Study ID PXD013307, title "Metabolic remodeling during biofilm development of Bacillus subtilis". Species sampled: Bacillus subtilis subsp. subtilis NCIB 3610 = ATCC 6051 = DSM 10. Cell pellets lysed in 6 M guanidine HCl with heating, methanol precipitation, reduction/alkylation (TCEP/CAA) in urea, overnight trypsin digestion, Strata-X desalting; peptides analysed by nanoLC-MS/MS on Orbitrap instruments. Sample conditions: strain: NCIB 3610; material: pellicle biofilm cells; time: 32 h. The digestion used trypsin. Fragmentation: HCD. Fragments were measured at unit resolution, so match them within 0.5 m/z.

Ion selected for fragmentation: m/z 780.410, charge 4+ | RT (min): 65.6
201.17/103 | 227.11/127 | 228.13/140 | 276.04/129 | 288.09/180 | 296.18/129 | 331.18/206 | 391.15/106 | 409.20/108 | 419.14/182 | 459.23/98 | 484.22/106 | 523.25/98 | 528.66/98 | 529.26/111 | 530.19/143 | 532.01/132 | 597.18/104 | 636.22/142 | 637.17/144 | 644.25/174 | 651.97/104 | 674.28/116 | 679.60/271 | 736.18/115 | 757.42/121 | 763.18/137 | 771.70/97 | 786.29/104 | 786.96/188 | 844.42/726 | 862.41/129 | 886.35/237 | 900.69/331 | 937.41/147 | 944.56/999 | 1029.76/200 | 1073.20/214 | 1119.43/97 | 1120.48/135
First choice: NIGTHLPELSGLSIDTLWDLAITPDDRR, 0.99
Modifications: none; Formula: C137H220N38O45; Calculated mass: 3117.6095 Da; Intensity explained: 31%; Species: Bacillus subtilis; Precursor neutral mass: 3117.611 Da
Annotation: 228.13 [b2], 331.18 [y2], 523.25 [b5], 532.01 [b10^2], 636.22 [b6], 679.60 [y11^2], 844.42 [y14^2 or b8-H2O], 862.41 [b8], 900.69 [y15^2], 1119.43 [b11]